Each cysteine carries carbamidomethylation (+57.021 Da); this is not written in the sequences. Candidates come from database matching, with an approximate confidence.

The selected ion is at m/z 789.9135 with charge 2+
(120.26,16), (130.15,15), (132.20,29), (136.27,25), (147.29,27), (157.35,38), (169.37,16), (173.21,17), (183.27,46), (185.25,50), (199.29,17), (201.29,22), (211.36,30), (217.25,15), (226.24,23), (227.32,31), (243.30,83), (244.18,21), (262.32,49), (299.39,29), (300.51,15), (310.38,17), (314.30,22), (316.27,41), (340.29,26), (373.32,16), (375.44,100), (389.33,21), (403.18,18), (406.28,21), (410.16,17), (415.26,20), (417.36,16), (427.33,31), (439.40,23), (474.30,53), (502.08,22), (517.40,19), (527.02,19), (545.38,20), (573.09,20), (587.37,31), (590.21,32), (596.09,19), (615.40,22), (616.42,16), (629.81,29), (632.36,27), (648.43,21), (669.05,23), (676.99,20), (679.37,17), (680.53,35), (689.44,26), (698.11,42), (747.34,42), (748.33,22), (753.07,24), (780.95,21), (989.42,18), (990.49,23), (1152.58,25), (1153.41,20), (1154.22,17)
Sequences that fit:
#1 LANQYLECLVLDK - 99%
Theoretical neutral mass: 1577.8123 Da
Mass error: +0.1 ppm
Observed mass: 1577.812 Da
Order taken from the database: L1-A2, L6-E7
Annotation:
mz,ion
130.15,y1-NH3
136.27,Y immonium
147.29,y1
157.35,a2
185.25,b2
262.32,y2
299.39,b3
375.44,y3
410.16,b4-NH3
427.33,b4
474.30,y4
587.37,y5
590.21,b5
698.11,y11^2+
747.34,y6
748.33,y6 iso1
780.95,prec-H2O^2+
989.42,y8
1152.58,y9
1153.41,y9 iso1

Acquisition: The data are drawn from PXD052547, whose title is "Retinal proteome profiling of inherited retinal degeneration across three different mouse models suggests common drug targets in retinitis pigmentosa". Material from Mus musculus was analysed. The sample: material: retina; genotype: RhoP23H/WT heterozygous; health: retinitis pigmentosa model (autosomal dominant). Digestion of the proteins employed trypsin. Instrument = Orbitrap Fusion Lumos; fragmentation = HCD. Fragment masses are of low resolution, good to about 0.5 m/z.